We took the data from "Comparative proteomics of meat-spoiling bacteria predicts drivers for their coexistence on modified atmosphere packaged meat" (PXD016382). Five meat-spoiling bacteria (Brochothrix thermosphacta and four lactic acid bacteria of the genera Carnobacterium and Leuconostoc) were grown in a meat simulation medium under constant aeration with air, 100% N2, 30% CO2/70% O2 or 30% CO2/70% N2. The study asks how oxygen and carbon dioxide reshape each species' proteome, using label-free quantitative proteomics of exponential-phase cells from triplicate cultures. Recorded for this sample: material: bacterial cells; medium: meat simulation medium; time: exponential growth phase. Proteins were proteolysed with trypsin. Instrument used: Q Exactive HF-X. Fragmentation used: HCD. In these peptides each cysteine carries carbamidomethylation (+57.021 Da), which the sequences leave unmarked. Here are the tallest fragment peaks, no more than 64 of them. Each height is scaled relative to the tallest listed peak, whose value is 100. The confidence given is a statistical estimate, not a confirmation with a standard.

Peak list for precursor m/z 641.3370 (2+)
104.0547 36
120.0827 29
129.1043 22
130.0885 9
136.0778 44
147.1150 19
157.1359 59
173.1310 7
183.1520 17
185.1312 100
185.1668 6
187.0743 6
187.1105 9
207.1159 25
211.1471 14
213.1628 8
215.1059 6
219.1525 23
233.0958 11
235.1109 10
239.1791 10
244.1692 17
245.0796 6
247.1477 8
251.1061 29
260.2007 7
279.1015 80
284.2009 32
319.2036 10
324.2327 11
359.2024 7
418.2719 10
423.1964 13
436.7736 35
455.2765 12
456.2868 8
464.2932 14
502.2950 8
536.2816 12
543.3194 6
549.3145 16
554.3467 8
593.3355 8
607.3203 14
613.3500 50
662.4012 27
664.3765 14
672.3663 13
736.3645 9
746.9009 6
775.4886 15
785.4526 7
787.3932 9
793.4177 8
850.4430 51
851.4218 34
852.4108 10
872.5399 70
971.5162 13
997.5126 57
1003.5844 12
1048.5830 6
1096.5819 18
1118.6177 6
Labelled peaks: 147.12: y(1) +K | 319.20: y(3) +TA | 418.27: y(4) +V | 549.31: y(5) +M | 662.40: y(6) +I | 775.49: y(7) +I | 872.54: y(8) +P | 436.77: y(8) 2+ | 1003.58: y(9) +M | 502.30: y(9) 2+ | 1118.62: y(10) +D | 279.10: b(2) +YD | 129.10: y(1)-H2O | 130.09: y(1)-NH3 | 251.11: a(2) | 324.23: internal-PII | 455.28: internal-MPII | 554.35: internal-PIIMV | 104.05: Imm-M | 136.08: Imm-Y
Candidate sequences: {"YDMPIIMVTAK": "90%"}
Modifications: none; Molecular formula: C58H96N12O16S2; Mass error: +6.7 ppm; Backbone bonds with an ion: 9 of 10; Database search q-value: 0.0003; Precursor neutral mass: 1280.659 Da
Probable co-eluting peptide: ALVFGEAEGFIK [z=2] - 185.13: b(2) | 260.20: y(2) | 284.20: b(3) | 464.29: y(4) | 593.34: y(5) | 664.38: y(6) | 793.42: y(7) | 850.44: y(8) | 997.51: y(9) | 1096.58: y(10)